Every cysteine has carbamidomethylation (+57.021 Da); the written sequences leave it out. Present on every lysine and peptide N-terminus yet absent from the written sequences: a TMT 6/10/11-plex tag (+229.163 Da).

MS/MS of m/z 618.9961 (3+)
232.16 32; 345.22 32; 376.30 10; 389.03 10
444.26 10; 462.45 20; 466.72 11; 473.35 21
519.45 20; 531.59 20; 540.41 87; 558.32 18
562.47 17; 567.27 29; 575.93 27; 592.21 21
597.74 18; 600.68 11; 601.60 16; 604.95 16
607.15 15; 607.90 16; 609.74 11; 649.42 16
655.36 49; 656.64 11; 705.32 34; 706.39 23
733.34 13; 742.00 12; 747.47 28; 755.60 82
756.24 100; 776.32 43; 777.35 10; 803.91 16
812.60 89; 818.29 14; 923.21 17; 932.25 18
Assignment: LPSQYNFAM(ox)NVLGR
Confidence: very high
Mods: oxidation on M9
Chemical formula: C80[13C]4H132N21[15N]O23S
Theoretical neutral mass: 1853.9661 Da
Precursor error: +0.2 ppm
Backbone bonds with an ion: 9 of 13
Residues whose order the peaks leave open: L1-Q4, G13-R14
Identified fragments: y2 232.16, y3 345.22, y4 444.26, y8^2 462.45, y9^2 519.45, b7^2 540.41, y5 558.32, b8^2 575.93, y10^2 600.68, b9^2 649.42, b4 655.36, y6 705.32, b11^2 756.24, y7 776.32, y7 M+1 777.35, b12^2 812.60, b5 818.29

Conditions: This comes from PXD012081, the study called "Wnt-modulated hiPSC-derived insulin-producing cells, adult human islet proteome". Sample from Homo sapiens. Sample details: run type: fraction series; material: hiPSC-derived pancreatic endocrine cells and adult pancreatic islets (mixed in TMT pool); extract: basic pH reversed-phase peptide fraction. Protease used: trypsin. Instrument: Orbitrap Fusion; fragmentation: CID. Low-resolution MS/MS; allow 0.5 m/z on fragment masses.